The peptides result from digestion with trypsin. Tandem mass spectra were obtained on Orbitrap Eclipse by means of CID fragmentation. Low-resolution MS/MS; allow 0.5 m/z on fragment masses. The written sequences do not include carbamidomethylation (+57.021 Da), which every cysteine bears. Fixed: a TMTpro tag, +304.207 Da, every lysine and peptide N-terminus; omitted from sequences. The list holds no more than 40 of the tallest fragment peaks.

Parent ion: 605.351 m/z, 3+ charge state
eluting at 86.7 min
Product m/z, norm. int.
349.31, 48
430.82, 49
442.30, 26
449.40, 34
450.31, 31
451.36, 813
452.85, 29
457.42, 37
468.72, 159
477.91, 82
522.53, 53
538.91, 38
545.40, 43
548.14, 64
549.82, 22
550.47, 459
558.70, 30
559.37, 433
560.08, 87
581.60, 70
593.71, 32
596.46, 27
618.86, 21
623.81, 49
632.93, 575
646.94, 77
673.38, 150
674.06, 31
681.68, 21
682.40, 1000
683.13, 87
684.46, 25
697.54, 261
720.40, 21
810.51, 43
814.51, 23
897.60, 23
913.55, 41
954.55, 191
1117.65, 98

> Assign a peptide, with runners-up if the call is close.
- YITQSGYFVK | confident, 99%

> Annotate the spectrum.
682.40: b9++ or b3, 451.36: y1, 632.93: b8++, 550.47: y2, 559.37: b7++, 697.54: y3, 954.55: b6, 468.72: b6-H2O++, 673.38: b9-H2O++, 1117.65: b7, 477.91: b6++, 430.82: y4++, 349.31: y3++, 810.51: b4, 449.40: b5++, 897.60: b5

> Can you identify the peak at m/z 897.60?
m/z 897.60 represents b5, namely the first 5 residues (YITQS), charge 1+.